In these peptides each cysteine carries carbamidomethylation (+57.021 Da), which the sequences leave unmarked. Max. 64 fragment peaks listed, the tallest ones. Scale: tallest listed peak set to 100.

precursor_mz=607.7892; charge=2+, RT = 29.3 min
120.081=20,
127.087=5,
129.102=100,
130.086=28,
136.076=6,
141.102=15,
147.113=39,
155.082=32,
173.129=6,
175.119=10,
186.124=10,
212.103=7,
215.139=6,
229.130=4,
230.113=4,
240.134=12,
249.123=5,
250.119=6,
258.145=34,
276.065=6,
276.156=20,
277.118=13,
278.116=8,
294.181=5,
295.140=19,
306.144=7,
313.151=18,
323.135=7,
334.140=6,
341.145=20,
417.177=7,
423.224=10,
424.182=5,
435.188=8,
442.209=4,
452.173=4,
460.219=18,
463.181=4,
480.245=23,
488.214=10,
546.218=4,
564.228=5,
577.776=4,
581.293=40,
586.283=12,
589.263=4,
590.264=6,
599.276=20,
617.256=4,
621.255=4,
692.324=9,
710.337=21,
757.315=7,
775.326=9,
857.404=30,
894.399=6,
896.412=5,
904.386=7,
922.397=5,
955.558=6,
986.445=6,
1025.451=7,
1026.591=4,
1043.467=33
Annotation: 147.113 = y1 +K; 276.156 = y2 +E; 423.224 = y3 +F; 480.245 = y4 +G; 581.293 = y5 +T; 710.337 = y6 +E; 857.404 = y7 +F; 986.445 = y8 +E; 1043.467 = y9 +G; 229.130 = b2 +(+43.01)-KG; 129.102 = y1-18; 130.086 = y1-17; 258.145 = y2-18; 692.324 = y6-18; 1025.451 = y9-18; 212.103 = b2-17; 341.145 = b3-17; 488.214 = b4-17; 617.256 = b5-17; 775.326 = b7-17; 922.397 = b8-17; 599.276 = p-17^2; 249.123 = int. EF-28; 277.118 = int. EF; 306.144 = int. TGF; 334.140 = int. GEF; 435.188 = int. FETG; 463.181 = int. GEFE; 120.081 = imm F
Top candidate: (+43.01)-KGEFETGFEK, 99%
Modified residues: carbamylation on the N-terminus
Precursor neutral mass: 1213.564 Da
Residues the ladder does not order: none

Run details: Derived from Homo sapiens. Recorded for this sample: clinical group: histologically normal; time: adult; material: monocytes; extract: basic reversed-phase peptide fractionation; method: basic reversed-phase fractionation, LTQ Orbitrap Elite; fraction: 14. Cleavage enzyme: trypsin. Fragmentation = HCD.